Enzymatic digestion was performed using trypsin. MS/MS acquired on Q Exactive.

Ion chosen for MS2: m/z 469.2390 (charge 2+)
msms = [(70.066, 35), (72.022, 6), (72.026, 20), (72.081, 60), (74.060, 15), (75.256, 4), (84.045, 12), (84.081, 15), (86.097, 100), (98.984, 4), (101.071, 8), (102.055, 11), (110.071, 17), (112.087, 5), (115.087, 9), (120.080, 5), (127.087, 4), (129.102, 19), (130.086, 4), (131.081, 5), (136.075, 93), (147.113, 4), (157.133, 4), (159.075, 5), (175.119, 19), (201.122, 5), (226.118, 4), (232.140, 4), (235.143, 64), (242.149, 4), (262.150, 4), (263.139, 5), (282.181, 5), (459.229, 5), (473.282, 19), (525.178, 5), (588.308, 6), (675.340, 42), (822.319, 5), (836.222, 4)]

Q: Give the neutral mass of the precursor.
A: It comes to 936.463 Da, via (m/z − 1.00728) × 2.

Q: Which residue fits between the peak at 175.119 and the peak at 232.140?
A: Here the gap is 57.021, a match for glycine (G) with its residue mass of 57.021.

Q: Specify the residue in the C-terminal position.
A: Arginine [R].

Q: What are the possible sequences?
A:
#1 YVSDLQGR	0.99

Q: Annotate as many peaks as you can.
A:
175.119	y1
232.140	y2
473.282	y4
588.308	y5
675.340	y6
263.139	b2
235.143	a2
242.149	int(LQ)
72.081	imm. V
84.045	imm. Q-NH3
86.097	imm. L/I
101.071	imm. Q
112.087	imm. R-NH3
136.075	imm. Y

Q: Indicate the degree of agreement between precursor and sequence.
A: Error -3.2 ppm vs. calculated m/z 469.2405.

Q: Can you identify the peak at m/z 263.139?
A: The peak at m/z 263.139 is b2: the first 2 residues (YV), charge 1+.